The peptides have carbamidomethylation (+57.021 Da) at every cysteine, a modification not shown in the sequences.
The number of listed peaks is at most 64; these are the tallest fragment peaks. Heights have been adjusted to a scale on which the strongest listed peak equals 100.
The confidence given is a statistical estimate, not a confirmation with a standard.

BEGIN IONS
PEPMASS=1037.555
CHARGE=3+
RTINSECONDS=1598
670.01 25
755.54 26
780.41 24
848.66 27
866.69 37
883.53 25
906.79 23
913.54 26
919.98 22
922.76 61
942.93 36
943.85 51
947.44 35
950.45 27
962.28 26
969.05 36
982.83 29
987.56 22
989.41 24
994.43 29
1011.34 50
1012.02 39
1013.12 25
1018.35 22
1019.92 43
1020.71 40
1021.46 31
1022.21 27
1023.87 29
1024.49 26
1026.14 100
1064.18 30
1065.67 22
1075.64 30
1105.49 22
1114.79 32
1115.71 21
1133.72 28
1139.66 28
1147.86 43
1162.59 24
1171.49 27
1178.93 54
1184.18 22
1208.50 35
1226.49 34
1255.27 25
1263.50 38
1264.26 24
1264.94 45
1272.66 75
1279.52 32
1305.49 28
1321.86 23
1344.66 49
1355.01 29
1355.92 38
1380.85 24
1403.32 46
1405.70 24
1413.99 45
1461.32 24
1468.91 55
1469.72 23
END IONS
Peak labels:
- 848.66: y(21)^3+
- 883.53: y(7)
- 919.98: y(15)^2+
- 942.93: b(16)^2+
- 994.43: y(8)-NH3
- 1011.34: y(8)
- 1023.87: y(17)^2+
- 1105.49: b(19)-H2O^2+
- 1114.79: b(19)^2+
- 1139.66: y(9)
- 1178.93: b(20)^2+
- 1226.49: y(10)
- 1272.66: b(11)
- 1279.52: b(22)^2+
- 1321.86: y(22)^2+
- 1468.91: b(25)^2+
Ranking:
- VQQLVPKRDHALLEEQSKQQSNEHLR (prob. 90%)
Elemental formula: C132H220N44O43; Matched intensity: 27%; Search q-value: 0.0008; Species: Homo sapiens; Neutral mass: 3109.643 Da; Residues the ladder does not order: V1-L4, P6-D9, H10-A11, L12-Q16, S21-N22, E23-L25

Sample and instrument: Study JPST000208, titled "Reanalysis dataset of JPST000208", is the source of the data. Species of origin: Homo sapiens. Conditions of this sample: material: cultured cells; health: colorectal cancer; mixed cell lines: SW480 (non-metastatic) and SW620 (metastatic). The sample was digested using trypsin. Analysis was carried out on LTQ Orbitrap Velos. Fragments were measured at unit resolution, so match them within 0.5 m/z.